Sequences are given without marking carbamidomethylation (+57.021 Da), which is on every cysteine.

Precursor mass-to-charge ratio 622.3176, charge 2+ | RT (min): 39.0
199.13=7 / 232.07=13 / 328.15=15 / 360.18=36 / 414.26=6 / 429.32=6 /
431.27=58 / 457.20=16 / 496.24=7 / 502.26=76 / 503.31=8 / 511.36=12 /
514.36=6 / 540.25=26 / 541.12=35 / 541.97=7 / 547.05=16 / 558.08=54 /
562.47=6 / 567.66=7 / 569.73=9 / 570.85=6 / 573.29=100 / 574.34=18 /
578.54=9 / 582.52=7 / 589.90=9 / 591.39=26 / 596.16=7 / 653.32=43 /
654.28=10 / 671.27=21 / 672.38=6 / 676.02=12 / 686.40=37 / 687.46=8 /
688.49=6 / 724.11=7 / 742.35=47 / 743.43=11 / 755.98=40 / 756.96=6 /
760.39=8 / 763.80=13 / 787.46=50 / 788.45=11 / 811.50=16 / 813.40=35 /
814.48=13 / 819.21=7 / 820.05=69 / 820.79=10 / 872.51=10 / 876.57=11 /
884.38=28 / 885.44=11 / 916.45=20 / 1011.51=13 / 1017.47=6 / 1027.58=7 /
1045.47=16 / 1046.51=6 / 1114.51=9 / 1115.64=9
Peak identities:
  360.18 y3
  431.27 y4
  502.26 y5
  573.29 y6
  686.40 y7
  787.46 y8
  916.45 y9
  1045.47 y10
  199.13 b2
  328.15 b3
  457.20 b4
  558.08 b5
  671.27 b6
  742.35 b7
  813.40 b8
  884.38 b9
  414.26 y4-NH3
  1027.58 y10-H2O
  514.36 y10-H2O^2
  540.25 b5-H2O
  653.32 b6-H2O
  429.32 a4
  503.31 y5 isotope
  574.34 y6 isotope
  654.28 b6-H2O isotope
  672.38 b6 isotope
  687.46 y7 isotope
  743.43 b7 isotope
  788.45 y8 isotope
  814.48 b8 isotope
  885.44 b9 isotope
  1046.51 y10 isotope
Shortlist:
1. (+26)-TAEETLAAAGQR (confidence 0.85)
Modifications: an acetaldehyde adduct on the N-terminus | Monoisotopic mass: 1242.6204 Da | Precursor mass error: +0.2 ppm | Cleavages seen: 8 of 11 | Protein: pyruvate, phosphate dikinase (TCDM_00696, V5BBD4) | Position in protein: 749-760 | Organism: Trypanosoma cruzi | Observed mass: 1242.621 Da | Residues whose order the peaks leave open: T1-A2, G10-R12

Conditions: Biological source: Trypanosoma cruzi Dm28c. The proteins were cleaved with trypsin. Acquisition instrument: LTQ Orbitrap XL ETD. The fragment scans are low resolution (about ±0.5 m/z).